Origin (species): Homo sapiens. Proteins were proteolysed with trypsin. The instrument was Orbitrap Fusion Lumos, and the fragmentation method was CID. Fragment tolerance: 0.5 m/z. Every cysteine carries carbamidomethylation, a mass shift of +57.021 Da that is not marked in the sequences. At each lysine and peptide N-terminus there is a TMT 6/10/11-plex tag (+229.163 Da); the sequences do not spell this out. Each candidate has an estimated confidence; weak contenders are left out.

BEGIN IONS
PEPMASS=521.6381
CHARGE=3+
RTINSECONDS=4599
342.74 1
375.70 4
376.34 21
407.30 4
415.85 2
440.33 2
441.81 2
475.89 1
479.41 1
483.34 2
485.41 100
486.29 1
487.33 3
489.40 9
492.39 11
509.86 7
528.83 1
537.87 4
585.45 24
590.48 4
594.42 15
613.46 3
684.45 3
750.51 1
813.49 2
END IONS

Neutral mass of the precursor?
From (m/z − 1.00728) × 3 we get 1561.892 Da.

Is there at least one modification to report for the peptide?
No, none to report.

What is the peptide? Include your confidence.
ANVVAECTLK - very high

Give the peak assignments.
- y4 2+, 375.70
- y1, 376.34
- b6 2+, 407.30
- b7 2+, 487.33
- y2, 489.40
- b8 2+, 537.87
- a4 or b9-H2O 2+, 585.45
- y3, 590.48
- b9 2+, 594.42
- b4, 613.46
- b5, 684.45
- y4, 750.51
- b6, 813.49

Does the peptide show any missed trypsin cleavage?
None present.

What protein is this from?
Lymphoid enhancer-binding factor 1 (LEF1, Q9UJU2), residues 315 to 324.

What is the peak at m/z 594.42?
m/z 594.42 is labelled b9 2+, which refers to the first 9 residues (ANVVAECTL), charge 2+.

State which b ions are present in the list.
b4, b5, b6, b7, b8 and b9.